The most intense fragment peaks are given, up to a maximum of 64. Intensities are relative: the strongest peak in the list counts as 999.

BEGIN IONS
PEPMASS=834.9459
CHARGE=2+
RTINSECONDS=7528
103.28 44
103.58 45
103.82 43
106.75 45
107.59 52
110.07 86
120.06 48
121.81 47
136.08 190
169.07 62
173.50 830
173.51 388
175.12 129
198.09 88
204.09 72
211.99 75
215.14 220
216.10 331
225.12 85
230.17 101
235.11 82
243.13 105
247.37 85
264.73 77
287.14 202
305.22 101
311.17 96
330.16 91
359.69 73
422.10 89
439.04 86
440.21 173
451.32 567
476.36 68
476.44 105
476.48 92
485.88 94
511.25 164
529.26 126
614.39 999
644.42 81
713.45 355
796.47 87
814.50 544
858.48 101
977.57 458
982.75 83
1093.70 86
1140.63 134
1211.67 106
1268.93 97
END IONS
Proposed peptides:
- EISQAYYTVYK(+304.21), probability 99%
Formula: C72[13C]7H118N14[15N]2O23
Calculated mass: 1667.8731 Da
Precursor mass error: +2.5 ppm
Explained intensity: 60%
Backbone bonds with an ion: 9 of 10
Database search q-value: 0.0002
Protein: Annexin A3 (Anxa3, O35639)
Protein's organism: Mus musculus
Observed mass: 1667.877 Da
Order not fixed by the main ion series: E1-I2
Peak labels:
Imm-Y 136.08
SQ-H2O internal 198.09
a2 215.14
SQ internal 216.10
b2-H2O 225.12
AY internal 235.11
b2 243.13
SQA internal 287.14
intact tag 305.22
b3 330.16
b4-H2O 440.21
y1 451.32
b5-H2O 511.25
b5 529.26
y2 614.39
y3 713.45
y4 814.50
y5 977.57
y6 1140.63
y7 1211.67

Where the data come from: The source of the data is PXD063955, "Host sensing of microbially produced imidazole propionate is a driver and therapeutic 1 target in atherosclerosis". This one is from Mus musculus. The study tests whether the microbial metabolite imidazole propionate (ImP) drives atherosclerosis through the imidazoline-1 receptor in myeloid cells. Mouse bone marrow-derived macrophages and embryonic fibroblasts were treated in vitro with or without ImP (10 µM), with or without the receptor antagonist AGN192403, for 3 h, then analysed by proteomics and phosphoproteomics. The digestion used trypsin. Acquired on Orbitrap Fusion with HCD.